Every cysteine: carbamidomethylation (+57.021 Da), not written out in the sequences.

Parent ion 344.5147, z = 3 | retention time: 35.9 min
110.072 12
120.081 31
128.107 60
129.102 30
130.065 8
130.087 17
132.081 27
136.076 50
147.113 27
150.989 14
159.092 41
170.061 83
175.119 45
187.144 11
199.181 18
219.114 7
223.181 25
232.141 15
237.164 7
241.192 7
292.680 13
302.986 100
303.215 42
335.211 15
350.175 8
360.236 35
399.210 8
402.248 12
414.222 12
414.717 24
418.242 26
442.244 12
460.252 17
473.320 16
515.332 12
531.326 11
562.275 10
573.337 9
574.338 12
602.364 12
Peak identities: 147.113 y(1); 303.215 y(2); 360.236 y(3); 473.320 y(4); 237.164 y(4)++; 602.364 y(5); 129.102 y(1)-H2O; 130.087 y(1)-NH3; 292.680 y(5)-H2O++; 414.222 y(7)-H2O++; 414.717 y(7)-NH3++; 159.092 Imm-W
Candidates:
1. WQDELGRK (high)
Modifications: none | Calculated monoisotopic mass: 1030.5196 Da | Error: +2.6 ppm | Share of listed intensity explained: 29% | Bonds covered: 5 of 7 | Protein match: Ribosomal protein L3 (RpL3, Q5UAT8) | Residues: 137-144 | Taxon: Bombyx mori | Stretches of unproven order: W1-D3

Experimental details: Source species: Bombyx mori. Sample conditions: material: whole animal; time: pupa, day 3 post-pupation; stage: pupa. Digestion protease: trypsin. Instrument used: Orbitrap Exploris 480. Fragmentation used: HCD.